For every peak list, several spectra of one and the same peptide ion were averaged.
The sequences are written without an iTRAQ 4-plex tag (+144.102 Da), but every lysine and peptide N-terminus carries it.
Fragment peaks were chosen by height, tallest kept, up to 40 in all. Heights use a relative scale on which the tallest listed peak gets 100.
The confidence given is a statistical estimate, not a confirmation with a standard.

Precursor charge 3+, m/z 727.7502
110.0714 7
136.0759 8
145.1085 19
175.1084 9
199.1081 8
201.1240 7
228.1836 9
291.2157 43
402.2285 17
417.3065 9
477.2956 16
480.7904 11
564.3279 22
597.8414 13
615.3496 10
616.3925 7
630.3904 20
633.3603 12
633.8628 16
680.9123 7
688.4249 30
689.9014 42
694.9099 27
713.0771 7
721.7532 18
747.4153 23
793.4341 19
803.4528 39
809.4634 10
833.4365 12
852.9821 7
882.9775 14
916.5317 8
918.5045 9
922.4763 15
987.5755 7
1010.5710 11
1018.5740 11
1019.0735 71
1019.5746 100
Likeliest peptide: KVGDDIAKETQSWK
Confidence in the match: 99%
Competing matches: none found
Chemical formula: C86[13C]12H161N23[15N]4O28 | Calculated mass: 2180.2288 Da | Share of listed intensity explained: 61% | Backbone bonds with an ion: 11 of 13 | Order not shown by the fragments: G3-D4, T10-Q11
Fragment annotation:
- 145.1085: whole tag
- 291.2157: y1
- 402.2285: b5^2+
- 417.3065: b1
- 477.2956: y2
- 564.3279: y3
- 597.8414: y7^2+
- 630.3904: b8^2+
- 633.3603: y8^2+
- 633.8628: y8^2+ isotope
- 688.4249: b4
- 689.9014: y9^2+
- 694.9099: b9^2+
- 721.7532: p-H2O^3+
- 747.4153: y10^2+
- 793.4341: y5
- 803.4528: b5
- 809.4634: b11^2+
- 833.4365: y12^2+
- 852.9821: b12^2+
- 882.9775: y13^2+
- 916.5317: b6
- 922.4763: y6
- 987.5755: b7

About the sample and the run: The sample was prepared from Plasmodium falciparum. MS2 fragmentation method: HCD.